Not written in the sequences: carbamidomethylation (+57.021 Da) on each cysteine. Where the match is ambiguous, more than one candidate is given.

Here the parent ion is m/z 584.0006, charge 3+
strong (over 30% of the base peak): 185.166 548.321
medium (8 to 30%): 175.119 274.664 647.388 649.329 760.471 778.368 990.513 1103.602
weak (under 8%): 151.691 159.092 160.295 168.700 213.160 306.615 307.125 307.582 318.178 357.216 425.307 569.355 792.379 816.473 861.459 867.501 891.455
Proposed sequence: VIVKEYEEIVPYLR
P(correct): 99%
Mods: none | Formula: C83H132N18O23 | Calculated monoisotopic mass: 1748.9713 Da | Mass error: +5.0 ppm | Share of listed intensity explained: 69% | Bonds covered: 5 of 13 | Neutral mass: 1748.980 Da
Identified fragments: 175.119 y1, 185.166 a2, 213.160 b2, 274.664 y4^2, 357.216 int VKE, 548.321 y4, 647.388 y5, 760.471 y6, 990.513 b8, 1103.602 b9

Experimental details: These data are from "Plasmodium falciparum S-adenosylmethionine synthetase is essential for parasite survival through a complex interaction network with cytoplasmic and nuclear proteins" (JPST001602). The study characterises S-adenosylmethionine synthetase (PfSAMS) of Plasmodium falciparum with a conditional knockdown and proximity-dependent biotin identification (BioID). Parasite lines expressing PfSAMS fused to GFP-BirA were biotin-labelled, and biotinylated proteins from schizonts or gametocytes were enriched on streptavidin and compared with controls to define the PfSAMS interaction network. Experimental condition: organism: Plasmodium falciparum; strain: NF54; extract: streptavidin pull-down of biotinylated proteins; method: nanoLC-MS/MS Orbitrap Exploris 480 DDA positive mode. The peptides result from digestion with trypsin. Tandem mass spectra were obtained by HCD.